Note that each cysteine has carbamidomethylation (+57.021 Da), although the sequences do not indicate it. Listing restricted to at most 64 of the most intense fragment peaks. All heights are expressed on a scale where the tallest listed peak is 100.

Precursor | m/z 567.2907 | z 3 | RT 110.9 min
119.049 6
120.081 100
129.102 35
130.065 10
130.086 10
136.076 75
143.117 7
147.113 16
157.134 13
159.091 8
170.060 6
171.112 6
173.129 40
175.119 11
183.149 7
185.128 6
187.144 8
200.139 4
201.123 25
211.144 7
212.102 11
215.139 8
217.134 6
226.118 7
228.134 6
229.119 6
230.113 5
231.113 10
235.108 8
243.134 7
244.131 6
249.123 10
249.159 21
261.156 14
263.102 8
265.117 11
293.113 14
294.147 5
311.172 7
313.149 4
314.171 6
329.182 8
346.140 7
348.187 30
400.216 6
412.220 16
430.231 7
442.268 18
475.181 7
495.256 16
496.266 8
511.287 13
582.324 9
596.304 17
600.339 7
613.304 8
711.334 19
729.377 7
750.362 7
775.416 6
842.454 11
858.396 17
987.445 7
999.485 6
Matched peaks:
| m/z | ion |
|---|---|
| 120.081 | immonium F |
| 173.129 | a2 |
| 129.102 | y1-H2O |
| 348.187 | y3 |
| 201.123 | b2 |
| 711.334 | y6 |
| 442.268 | internal LQTV |
| 596.304 | y5 |
| 858.396 | y7 |
| 495.256 | y4 |
| 412.220 | b4-H2O |
| 147.113 | y1 |
| 261.156 | y2 |
| 511.287 | b5-H2O |
| 157.134 | internal AI-CO |
| 842.454 | b8 |
| 212.102 | internal QT-H2O |
| 130.086 | y1-NH3 |
| 231.113 | internal TF-H2O |
| 249.123 | internal TF |
| 582.324 | b6-H2O |
| 235.108 | internal FS |
| 215.139 | internal IE-CO |
| 329.182 | b3 |
| 263.102 | internal FD |
| 311.172 | b3-H2O |
| 430.231 | b4 |
| 243.134 | internal IE |
| 987.445 | y8 |
| 143.117 | internal VA-CO |
| 600.339 | b6 |
| 750.362 | y13^2 |
| 171.112 | internal VA |
| 185.128 | internal AI |
| 314.171 | internal AIE |
| 244.131 | y2-NH3 |
| 400.216 | internal QTVA |
| 230.113 | internal QT |
Interpretation: SLQTVAIEFDTFSNK - 0.99
Modifications: none
Elemental formula: C76H118N18O26
Monoisotopic mass: 1698.8465 Da
Bonds covered: 12 of 14
Precursor neutral mass: 1698.850 Da

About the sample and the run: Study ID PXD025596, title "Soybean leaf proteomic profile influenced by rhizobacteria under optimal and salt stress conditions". The sample analysed here came from Glycine max. Experimental condition: material: leaf; setting: growth chamber, vermiculite; time: 28 days after planting. For digestion, trypsin was used. The mass spectrometer was Q Exactive HF.